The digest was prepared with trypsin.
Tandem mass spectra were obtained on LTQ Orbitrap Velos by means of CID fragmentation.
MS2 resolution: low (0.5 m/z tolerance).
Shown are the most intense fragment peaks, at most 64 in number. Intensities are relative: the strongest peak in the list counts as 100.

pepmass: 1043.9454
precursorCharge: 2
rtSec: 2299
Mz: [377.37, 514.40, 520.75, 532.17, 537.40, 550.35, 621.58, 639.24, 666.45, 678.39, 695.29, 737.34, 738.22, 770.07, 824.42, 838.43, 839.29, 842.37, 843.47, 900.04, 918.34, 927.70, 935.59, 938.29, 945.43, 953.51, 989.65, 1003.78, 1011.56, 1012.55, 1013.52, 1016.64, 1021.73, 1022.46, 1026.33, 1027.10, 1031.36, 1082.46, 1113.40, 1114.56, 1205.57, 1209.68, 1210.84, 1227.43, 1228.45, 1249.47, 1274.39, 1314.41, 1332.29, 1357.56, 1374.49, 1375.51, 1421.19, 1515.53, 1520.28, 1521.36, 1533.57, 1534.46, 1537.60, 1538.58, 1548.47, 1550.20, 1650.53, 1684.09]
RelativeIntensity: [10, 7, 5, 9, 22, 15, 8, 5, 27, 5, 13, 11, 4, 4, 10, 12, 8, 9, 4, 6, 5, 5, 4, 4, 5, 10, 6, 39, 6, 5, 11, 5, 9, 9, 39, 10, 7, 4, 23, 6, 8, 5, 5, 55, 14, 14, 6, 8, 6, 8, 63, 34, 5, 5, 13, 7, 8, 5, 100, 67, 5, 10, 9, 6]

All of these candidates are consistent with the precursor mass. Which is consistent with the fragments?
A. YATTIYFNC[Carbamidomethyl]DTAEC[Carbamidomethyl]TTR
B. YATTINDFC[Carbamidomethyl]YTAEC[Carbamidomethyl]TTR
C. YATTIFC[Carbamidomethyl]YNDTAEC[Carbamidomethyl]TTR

YATTIYFNC[Carbamidomethyl]DTAEC[Carbamidomethyl]TTR, labeled A. The b and y ion matches total 15 for A, 11 for B and 13 for C.

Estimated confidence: 99%
Ions assigned: y12 = 1537.60 | y12 isotope = 1538.58 | y11 = 1374.49 | y10 = 1227.43 | y11 isotope = 1375.51 | y5 = 666.45 | y9 = 1113.40 | y4 = 537.40 | b5 = 550.35 | b10 = 1249.47 | y10 isotope = 1228.45 | b6-H2O = 695.29 | y7 = 838.43 | y6 = 737.34 | y3 = 377.37 | y8 = 953.51 | y13 = 1650.53 | b7-H2O = 842.37 | b5-H2O = 532.17 | y11-NH3 = 1357.56 | b13-NH3 = 1533.57 | y7 isotope = 839.29 | y9 isotope = 1114.56 | b13-NH3 isotope = 1534.46 | b7-H2O isotope = 843.47 | y8-H2O = 935.59 | y6 isotope = 738.22